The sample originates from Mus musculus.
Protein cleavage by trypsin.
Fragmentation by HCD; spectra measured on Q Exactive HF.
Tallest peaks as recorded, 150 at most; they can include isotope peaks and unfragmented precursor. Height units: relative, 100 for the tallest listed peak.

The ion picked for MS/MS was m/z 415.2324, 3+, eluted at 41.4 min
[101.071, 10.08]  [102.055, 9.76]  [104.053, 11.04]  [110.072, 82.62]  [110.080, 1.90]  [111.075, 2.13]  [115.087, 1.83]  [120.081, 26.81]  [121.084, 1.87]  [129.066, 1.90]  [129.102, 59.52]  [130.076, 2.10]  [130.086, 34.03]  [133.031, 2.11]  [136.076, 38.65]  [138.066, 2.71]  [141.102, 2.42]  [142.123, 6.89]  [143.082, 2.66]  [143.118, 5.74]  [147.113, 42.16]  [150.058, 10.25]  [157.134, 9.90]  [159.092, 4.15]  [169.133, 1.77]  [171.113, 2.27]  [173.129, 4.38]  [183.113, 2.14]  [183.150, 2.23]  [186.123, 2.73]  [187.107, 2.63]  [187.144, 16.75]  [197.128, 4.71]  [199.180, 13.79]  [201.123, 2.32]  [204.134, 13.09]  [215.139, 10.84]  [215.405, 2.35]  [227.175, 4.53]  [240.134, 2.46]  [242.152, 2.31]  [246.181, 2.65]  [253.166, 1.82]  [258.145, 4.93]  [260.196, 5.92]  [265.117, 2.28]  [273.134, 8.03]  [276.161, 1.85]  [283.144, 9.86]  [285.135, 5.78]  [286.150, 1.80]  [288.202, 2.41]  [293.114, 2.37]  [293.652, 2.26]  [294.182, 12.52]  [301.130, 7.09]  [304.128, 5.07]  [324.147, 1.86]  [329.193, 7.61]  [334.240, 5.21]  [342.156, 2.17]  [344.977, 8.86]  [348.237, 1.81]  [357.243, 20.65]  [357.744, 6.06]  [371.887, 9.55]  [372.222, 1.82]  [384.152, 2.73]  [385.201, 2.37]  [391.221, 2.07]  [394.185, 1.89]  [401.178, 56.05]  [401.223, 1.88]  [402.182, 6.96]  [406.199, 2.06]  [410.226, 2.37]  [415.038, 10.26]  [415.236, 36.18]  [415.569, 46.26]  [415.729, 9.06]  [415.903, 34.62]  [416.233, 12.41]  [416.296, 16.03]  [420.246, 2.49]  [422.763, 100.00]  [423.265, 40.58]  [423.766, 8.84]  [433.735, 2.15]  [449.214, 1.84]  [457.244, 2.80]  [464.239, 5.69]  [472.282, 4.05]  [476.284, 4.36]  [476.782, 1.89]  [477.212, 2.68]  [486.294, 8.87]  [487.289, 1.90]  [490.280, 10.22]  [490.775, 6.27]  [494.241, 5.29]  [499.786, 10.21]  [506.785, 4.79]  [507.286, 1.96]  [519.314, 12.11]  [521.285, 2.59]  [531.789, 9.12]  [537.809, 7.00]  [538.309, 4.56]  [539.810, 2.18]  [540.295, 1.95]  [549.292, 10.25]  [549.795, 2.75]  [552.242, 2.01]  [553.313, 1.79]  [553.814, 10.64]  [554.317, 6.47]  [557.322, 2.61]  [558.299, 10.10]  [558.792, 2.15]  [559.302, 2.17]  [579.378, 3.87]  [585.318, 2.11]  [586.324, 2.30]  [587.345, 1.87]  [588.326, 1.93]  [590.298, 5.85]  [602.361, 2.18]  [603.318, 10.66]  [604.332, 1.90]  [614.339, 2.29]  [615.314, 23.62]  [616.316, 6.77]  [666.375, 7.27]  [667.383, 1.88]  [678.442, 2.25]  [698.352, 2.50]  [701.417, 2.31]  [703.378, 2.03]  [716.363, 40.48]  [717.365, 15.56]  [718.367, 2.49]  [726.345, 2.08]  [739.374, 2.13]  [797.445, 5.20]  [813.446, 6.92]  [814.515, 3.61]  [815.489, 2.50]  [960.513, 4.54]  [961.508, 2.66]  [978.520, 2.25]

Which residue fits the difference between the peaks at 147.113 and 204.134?
The distance between the peaks is 57.021, which fits the residue mass of glycine (G), 57.021.

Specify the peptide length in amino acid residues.
A total of 10 residues.

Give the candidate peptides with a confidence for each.
HYELVRELGK, 0.99

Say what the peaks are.
| m/z | ion |
|---|---|
| 102.055 | imm E |
| 110.072 | imm H |
| 111.075 | imm H M+1 |
| 129.102 | y1-H2O |
| 130.086 | y1-NH3 |
| 136.076 | imm Y |
| 147.113 | y1 |
| 186.123 | y2-H2O |
| 187.107 | y2-NH3 |
| 204.134 | y2 |
| 273.134 | a2 |
| 301.130 | b2 |
| 406.199 | int YEL |
| 464.239 | b7^2 |
| 472.282 | y8^2 |
| 549.292 | b9^2 |
| 549.795 | b9^2 M+1 |
| 553.814 | y9^2 |
| 554.317 | y9^2 M+1 |
| 602.361 | y5 |
| 814.515 | y7 |

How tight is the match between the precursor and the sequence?
Calculation gives m/z 415.2313, hence an error of +2.6 ppm.

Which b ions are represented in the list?
b2, b7 and b9.

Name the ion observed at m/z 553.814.
m/z 553.814 corresponds to y9^2, i.e. the last 9 residues (YELVRELGK), charge 2+.